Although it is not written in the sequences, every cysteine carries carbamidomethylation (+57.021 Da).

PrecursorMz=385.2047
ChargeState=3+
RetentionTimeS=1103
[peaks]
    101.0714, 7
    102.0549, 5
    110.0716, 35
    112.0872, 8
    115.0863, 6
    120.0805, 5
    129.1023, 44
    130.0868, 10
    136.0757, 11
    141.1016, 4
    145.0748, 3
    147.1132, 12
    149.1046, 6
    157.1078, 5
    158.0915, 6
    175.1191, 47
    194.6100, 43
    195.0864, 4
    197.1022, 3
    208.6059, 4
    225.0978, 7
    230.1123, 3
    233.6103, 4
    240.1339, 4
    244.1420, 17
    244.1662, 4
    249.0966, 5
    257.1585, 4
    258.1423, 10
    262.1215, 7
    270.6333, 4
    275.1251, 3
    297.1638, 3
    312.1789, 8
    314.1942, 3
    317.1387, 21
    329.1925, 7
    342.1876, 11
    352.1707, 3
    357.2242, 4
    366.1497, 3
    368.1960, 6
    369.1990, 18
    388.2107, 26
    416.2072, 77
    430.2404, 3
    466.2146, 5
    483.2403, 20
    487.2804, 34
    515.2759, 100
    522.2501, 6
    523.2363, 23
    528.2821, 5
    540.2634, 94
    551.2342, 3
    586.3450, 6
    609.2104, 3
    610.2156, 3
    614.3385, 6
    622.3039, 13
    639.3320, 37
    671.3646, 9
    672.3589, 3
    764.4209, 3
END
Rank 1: RCVVVGNGHR
ID confidence: 0.99
Bonds covered: 8 of 9
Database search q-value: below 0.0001
Protein: CMP-N-acetylneuraminate-beta-galactosamide-alpha-2,3-sialyltransferase 4 (St3gal4, Q91Y74)
Residues: 119-128
Stretches of unproven order: R1-C2
Interpreted peaks: 110.0716: H immonium, 112.0872: R-NH3 immonium, 157.1078: y1-H2O+, 158.0915: y1-NH3+, 175.1191: y1+, 195.0864: internal GH, 208.6059: b3++, 233.6103: y4-NH3++, 258.1423: b4++, 262.1215: y5-NH3++, 270.6333: y5++, 312.1789: y2+, 317.1387: b2+, 352.1707: y3-NH3+, 366.1497: internal GNGH, 369.1990: y3+, 388.2107: a3+, 416.2072: b3+, 466.2146: y4-NH3+, 483.2403: y4+, 487.2804: a4+, 515.2759: b4+, 523.2363: y5-NH3+, 540.2634: y5+, 586.3450: a5+, 614.3385: b5+, 622.3039: y6-NH3+, 639.3320: y6+, 671.3646: b6+

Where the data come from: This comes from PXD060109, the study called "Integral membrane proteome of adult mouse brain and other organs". Taxonomy: Mus musculus. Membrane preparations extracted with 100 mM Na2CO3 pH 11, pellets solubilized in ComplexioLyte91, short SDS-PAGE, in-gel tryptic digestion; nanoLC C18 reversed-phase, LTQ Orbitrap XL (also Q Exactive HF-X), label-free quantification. Experimental condition: genotype: wild type; material: intestine; extract: integral membrane fraction (carbonate-extracted); time: adult. Cleaved with trypsin.